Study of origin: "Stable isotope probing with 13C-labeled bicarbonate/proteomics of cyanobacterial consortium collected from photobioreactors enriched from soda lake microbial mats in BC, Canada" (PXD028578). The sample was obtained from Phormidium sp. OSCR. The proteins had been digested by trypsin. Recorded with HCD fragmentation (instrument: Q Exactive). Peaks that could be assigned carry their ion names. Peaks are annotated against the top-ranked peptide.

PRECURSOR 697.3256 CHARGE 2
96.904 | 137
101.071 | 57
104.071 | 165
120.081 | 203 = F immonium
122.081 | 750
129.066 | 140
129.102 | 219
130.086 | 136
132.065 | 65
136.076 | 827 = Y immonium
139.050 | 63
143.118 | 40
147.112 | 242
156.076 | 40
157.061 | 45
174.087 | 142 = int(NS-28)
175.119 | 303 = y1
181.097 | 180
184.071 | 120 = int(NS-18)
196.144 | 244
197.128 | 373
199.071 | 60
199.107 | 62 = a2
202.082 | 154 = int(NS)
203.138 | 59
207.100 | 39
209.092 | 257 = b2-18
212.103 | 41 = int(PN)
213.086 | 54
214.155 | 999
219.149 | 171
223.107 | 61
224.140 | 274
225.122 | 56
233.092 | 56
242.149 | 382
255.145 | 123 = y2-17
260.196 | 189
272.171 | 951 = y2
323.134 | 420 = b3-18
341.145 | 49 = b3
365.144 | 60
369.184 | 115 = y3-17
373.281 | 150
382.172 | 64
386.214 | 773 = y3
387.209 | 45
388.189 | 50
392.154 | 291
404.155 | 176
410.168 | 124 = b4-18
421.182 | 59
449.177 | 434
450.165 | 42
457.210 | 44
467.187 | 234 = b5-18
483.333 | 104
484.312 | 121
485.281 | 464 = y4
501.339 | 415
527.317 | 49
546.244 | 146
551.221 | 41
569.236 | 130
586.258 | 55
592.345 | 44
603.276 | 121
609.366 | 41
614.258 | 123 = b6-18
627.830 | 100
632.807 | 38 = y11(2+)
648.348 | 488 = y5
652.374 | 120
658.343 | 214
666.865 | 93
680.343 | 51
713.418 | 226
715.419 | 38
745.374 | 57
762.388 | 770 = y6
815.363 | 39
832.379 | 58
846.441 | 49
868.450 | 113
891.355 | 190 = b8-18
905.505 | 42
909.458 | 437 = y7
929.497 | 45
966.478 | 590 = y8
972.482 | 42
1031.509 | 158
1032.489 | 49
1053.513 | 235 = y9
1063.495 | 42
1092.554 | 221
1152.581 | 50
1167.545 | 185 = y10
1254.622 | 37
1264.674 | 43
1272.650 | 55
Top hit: EPNSGFNYVNPR (prob. 99%)
Mods: none
Elemental formula: C61H88N18O20
Matched intensity: 46%
Bond coverage: 11 of 11
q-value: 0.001
Termini: one end was not made by the enzyme